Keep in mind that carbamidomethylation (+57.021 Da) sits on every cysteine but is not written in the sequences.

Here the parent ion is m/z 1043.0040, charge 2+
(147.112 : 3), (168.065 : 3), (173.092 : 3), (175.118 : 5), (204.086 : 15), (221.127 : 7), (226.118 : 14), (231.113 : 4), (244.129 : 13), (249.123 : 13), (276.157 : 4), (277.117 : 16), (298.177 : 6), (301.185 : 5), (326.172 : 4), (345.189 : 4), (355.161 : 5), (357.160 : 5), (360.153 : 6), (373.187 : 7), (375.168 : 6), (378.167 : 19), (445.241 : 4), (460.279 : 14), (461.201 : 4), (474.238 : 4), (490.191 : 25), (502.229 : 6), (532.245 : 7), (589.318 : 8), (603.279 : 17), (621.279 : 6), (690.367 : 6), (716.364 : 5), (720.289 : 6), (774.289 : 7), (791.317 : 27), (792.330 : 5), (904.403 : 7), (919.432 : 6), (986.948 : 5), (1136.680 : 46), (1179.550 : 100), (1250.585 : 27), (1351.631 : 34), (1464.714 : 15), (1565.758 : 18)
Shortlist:
1) AATFETLTAPYNDTEAIEK | 99%
PTMs: none
Molecular formula: C92H141N21O34
Monoisotopic mass: 2083.9950 Da
Intensity explained: 69%
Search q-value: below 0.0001
Neutral mass: 2083.993 Da
Annotated peaks:
(147.112 : 3) = y1, (168.065 : 3) = n/a, (173.092 : 3) = internal-AT, (175.118 : 5) = n/a, (204.086 : 15) = n/a, (221.127 : 7) = internal-TF-CO, (226.118 : 14) = b3-H2O, (231.113 : 4) = internal-TF-H2O, (244.129 : 13) = b3, (249.123 : 13) = internal-TF, (276.157 : 4) = y2, (277.117 : 16) = internal-FE, (298.177 : 6) = n/a, (301.185 : 5) = n/a, (326.172 : 4) = n/a, (345.189 : 4) = n/a, (355.161 : 5) = n/a, (357.160 : 5) = n/a, (360.153 : 6) = internal-TFE-H2O, (373.187 : 7) = b4-H2O, (375.168 : 6) = n/a, (378.167 : 19) = internal-TFE, (445.241 : 4) = n/a, (460.279 : 14) = y4, (461.201 : 4) = n/a, (474.238 : 4) = n/a, (490.191 : 25) = internal-PYND, (502.229 : 6) = b5-H2O, (532.245 : 7) = n/a, (589.318 : 8) = y5, (603.279 : 17) = b6-H2O, (621.279 : 6) = b6, (690.367 : 6) = y6, (716.364 : 5) = b7-H2O, (720.289 : 6) = n/a, (774.289 : 7) = n/a, (791.317 : 27) = n/a, (792.330 : 5) = n/a, (904.403 : 7) = n/a, (919.432 : 6) = y8, (986.948 : 5) = n/a, (1136.680 : 46) = n/a, (1179.550 : 100) = y10, (1250.585 : 27) = y11, (1351.631 : 34) = y12, (1464.714 : 15) = y13, (1565.758 : 18) = y14

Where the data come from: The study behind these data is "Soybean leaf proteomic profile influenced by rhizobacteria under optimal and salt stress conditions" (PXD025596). Sample origin: Glycine max. The sample was digested using trypsin. These spectra were measured on Q Exactive HF.